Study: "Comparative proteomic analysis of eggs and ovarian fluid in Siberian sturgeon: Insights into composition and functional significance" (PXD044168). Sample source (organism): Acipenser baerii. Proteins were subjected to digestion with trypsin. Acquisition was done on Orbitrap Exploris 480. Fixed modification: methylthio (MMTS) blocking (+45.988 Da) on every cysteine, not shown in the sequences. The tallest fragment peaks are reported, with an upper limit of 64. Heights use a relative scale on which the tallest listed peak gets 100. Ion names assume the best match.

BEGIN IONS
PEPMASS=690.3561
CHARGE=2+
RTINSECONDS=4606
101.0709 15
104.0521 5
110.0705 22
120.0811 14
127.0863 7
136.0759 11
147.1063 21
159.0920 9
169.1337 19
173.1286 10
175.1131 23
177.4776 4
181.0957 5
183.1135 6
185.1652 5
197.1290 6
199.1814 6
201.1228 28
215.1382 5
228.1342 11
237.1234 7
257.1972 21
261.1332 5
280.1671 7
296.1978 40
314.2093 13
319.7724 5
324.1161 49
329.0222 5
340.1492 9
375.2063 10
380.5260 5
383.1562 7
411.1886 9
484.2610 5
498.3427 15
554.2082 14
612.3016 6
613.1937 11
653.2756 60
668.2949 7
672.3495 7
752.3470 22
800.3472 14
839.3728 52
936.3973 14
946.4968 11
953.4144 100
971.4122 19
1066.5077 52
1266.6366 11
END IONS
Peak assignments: 324.1161 -> y(2), 653.2756 -> y(5), 752.3470 -> y(6), 839.3728 -> y(7), 953.4144 -> y(8), 1066.5077 -> y(9), 1266.6366 -> y(11), 201.1228 -> b(2), 314.2093 -> b(3), 411.1886 -> y(7)-H2O++, 936.3973 -> y(8)-NH3, 183.1135 -> b(2)-H2O, 296.1978 -> b(3)-H2O, 173.1286 -> a(2), 197.1290 -> internal-TL-H2O, 215.1382 -> internal-TL, 228.1342 -> internal-LN
Candidate: LSLLNSVTLDCR 0.99
PTMs: only the fixed ones
Formula: C57H102N16O19S2
Calculated monoisotopic mass: 1378.6949 Da
Mass error: +2.0 ppm
Explained intensity: 58%
Bond coverage: 8 of 11
Precursor neutral mass: 1378.698 Da
Residues whose order the peaks leave open: T8-D10, C11-R12